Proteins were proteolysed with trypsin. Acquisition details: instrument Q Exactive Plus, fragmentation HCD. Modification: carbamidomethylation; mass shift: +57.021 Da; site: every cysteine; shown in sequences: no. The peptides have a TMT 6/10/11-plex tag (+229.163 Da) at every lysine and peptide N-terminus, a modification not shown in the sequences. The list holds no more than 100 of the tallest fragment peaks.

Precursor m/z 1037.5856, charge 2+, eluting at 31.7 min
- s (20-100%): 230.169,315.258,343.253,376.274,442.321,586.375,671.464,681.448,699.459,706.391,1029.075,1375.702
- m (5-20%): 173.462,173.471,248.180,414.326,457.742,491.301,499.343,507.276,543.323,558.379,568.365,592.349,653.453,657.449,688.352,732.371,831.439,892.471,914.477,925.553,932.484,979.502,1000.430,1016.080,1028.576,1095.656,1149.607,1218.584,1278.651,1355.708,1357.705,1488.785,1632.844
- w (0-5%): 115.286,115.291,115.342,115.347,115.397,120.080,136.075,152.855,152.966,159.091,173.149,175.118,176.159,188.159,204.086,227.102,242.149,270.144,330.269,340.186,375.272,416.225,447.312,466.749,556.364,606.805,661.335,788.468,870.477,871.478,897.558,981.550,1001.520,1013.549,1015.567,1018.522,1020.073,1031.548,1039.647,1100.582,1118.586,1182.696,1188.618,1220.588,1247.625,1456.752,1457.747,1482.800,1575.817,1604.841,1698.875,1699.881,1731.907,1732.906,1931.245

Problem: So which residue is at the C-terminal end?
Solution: Residue: lysine (K).

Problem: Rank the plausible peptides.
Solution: LVGSIPELGSWNTN[Deamidated]K
Assignment confidence: almost certain
Also possible: none found

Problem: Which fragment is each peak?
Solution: 376.274 y_1 +K, 491.301 y_2 +N[Deamidated], 592.349 y_3 +T, 706.391 y_4 +N, 892.471 y_5 +W, 979.502 y_6 +S, 1149.607 y_8 +LG, 1278.651 y_9 +E, 1375.702 y_10 +P, 688.352 y_10 2+, 1488.785 y_11 +I, 1575.817 y_12 +S, 1632.844 y_13 +G, 1731.907 y_14 +V, 343.253 b_1 +L, 442.321 b_2 +V, 499.343 b_3 +G, 586.375 b_4 +S, 699.459 b_5 +I, 925.553 b_7 +PE, 1095.656 b_9 +LG, 1182.696 b_10 +S, 1482.800 b_12 +WN, 1698.875 b_14 +TN[Deamidated], 568.365 b_4-H2O, 681.448 b_5-H2O, 315.258 a_1, 414.326 a_2, 558.379 a_4, 671.464 a_5, 897.558 a_7, 1028.576 prec-H2O 2+, 1029.075 prec-NH3 2+, 227.102 internal PE, 340.186 internal IPE, 159.091 W immonium, 230.169 intact tag, 1699.881 b_14 iso1, 1732.906 y_14 iso1

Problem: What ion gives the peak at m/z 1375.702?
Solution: m/z 1375.702: y_10, the last 10 residues (PELGSWNTNK), charge 1+.